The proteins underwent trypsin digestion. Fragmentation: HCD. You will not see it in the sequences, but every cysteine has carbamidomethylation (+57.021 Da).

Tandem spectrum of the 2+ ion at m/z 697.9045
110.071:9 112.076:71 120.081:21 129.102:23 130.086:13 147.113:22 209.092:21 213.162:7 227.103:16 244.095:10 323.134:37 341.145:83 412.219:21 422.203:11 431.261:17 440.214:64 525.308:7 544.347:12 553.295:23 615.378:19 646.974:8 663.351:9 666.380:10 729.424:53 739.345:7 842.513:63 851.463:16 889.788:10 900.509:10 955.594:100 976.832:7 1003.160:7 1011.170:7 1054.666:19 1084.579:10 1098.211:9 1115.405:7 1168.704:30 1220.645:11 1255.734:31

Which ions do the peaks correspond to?
147.113 (y1), 431.261 (y4), 544.347 (y5), 615.378 (y6), 729.424 (y7), 842.513 (y8), 955.594 (y9), 1054.666 (y10), 1168.704 (y11), 1255.734 (y12), 227.103 (b2), 341.145 (b3), 440.214 (b4), 553.295 (b5), 666.380 (b6), 851.463 (b8), 129.102 (y1-H2O), 130.086 (y1-NH3), 209.092 (b2-H2O), 323.134 (b3-H2O), 422.203 (b4-H2O), 112.076 (a1), 412.219 (a4), 213.162 (int. VL)

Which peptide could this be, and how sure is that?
{"(+42.01)-PSNVLINALGQVK": "secure, 99%"}

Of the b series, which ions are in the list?
b2, b3, b4, b5, b6 and b8.

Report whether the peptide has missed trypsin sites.
It has none.

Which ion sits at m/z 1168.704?
It is y11 at m/z 1168.704: the last 11 residues (NVLINALGQVK), charge 1+.